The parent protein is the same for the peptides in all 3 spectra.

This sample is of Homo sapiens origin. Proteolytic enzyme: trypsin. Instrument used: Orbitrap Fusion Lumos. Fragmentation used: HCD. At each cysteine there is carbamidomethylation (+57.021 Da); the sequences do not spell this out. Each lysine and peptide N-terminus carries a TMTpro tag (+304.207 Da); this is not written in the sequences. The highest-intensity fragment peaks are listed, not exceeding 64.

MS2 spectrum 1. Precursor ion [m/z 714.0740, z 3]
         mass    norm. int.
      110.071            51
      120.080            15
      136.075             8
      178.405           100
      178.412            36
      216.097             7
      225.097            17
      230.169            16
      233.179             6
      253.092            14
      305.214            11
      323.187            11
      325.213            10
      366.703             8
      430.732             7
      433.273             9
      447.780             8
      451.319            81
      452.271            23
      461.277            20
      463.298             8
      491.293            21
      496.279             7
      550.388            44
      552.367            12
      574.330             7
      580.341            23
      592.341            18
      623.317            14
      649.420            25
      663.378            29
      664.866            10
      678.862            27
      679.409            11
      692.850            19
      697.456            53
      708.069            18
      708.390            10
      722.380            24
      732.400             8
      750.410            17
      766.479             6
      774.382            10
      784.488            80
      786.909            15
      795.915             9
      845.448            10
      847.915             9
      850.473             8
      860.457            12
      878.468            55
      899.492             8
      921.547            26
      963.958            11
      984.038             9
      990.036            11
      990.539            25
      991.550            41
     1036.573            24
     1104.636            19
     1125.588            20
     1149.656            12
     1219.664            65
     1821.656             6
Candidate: WTASQLLDHSFVK - 0.99
Peak identities: 451.319 (y1), 784.488 (y4), 1219.664 (b8), 878.468 (b5), 697.456 (y3), 110.071 (imm(H)), 550.388 (y2), 991.550 (b6), 663.378 (b3), 678.862 (b9^2+), 921.547 (y5), 1036.573 (y6), 722.380 (b10^2+), 452.271 (y5-H2O^2+), 491.293 (b1), 461.277 (y5^2+), 1104.636 (b7), 708.069 (prec-H2O^3+), 592.341 (b2), 750.410 (b4), 225.097 (int(HS)), 120.080 (imm(F)), 786.909 (b11-H2O^2+), 253.092 (int(DH)), 1149.656 (y7), 860.457 (b5-H2O), 305.214 (whole tag), 708.390 (prec-NH3^3+), 845.448 (b12^2+), 795.915 (b11^2+), 463.298 (a1), 850.473 (a5), 732.400 (b4-H2O), 574.330 (b2-H2O), 216.097 (int(SQ)), 766.479 (y4-H2O)

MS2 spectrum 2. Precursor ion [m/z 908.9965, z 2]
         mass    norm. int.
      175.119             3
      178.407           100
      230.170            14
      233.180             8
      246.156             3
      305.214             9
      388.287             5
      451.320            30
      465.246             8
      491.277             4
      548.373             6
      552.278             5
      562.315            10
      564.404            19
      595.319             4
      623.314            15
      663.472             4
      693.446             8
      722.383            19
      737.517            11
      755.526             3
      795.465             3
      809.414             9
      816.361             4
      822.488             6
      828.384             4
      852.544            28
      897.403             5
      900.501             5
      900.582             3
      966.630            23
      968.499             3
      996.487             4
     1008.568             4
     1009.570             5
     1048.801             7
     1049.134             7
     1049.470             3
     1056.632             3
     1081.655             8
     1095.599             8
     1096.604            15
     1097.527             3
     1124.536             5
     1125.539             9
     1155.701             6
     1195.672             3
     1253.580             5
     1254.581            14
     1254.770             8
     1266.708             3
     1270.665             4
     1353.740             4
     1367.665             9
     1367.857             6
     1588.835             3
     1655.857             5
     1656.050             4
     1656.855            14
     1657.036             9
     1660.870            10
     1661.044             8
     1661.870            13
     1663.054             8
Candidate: CSAVSWEELK - 0.99
Peak identities: 451.320 (y1), 564.404 (y2), 722.383 (b4), 623.314 (b3), 305.214 (whole tag), 809.414 (b5), 693.446 (y3), 465.246 (b1), 1095.599 (y6), 822.488 (y4), 1009.570 (y5 iso1), 1253.580 (b8), 1124.536 (b7), 552.278 (b2), 1008.568 (y5), 595.319 (a3)

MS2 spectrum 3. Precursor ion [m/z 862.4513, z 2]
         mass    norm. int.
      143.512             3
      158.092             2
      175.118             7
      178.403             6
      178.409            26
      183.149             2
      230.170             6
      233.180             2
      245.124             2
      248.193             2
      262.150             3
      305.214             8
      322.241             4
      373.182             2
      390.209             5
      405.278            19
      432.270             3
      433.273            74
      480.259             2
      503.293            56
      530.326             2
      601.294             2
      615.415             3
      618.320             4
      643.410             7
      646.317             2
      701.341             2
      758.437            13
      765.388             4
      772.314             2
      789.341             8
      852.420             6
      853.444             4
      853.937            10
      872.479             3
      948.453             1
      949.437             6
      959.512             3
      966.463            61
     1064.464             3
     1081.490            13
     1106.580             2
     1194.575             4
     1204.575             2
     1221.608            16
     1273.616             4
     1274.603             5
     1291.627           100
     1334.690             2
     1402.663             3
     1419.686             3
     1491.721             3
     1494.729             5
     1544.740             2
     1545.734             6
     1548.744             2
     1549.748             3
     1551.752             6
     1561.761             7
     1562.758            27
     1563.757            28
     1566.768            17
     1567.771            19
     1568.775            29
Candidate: QPIDNSFDIQSR - 0.99
Peak identities: 1291.627 (y11), 433.273 (b1), 966.463 (y8), 503.293 (y4), 405.278 (a1), 1221.608 (b8), 758.437 (b4), 1081.490 (y9), 853.937 (prec-NH3^2+), 305.214 (whole tag), 643.410 (b3), 175.118 (y1), 852.420 (y7), 949.437 (y8-NH3), 1274.603 (y11-NH3), 390.209 (y3), 1194.575 (y10), 853.444 (prec-H2O^2+), 1273.616 (y11-H2O), 618.320 (y5), 765.388 (y6), 872.479 (b5), 262.150 (y2), 615.415 (a3), 1064.464 (y9-NH3), 959.512 (b6), 373.182 (y3-NH3), 601.294 (y5-NH3), 1334.690 (b9), 530.326 (b2), 646.317 (y11^2+), 1106.580 (b7), 1204.575 (b8-NH3), 158.092 (y1-NH3), 245.124 (y2-NH3), 948.453 (y8-H2O)

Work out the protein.
Mitogen-activated protein kinase kinase kinase 4 (MAP3K4, Q9Y6R4).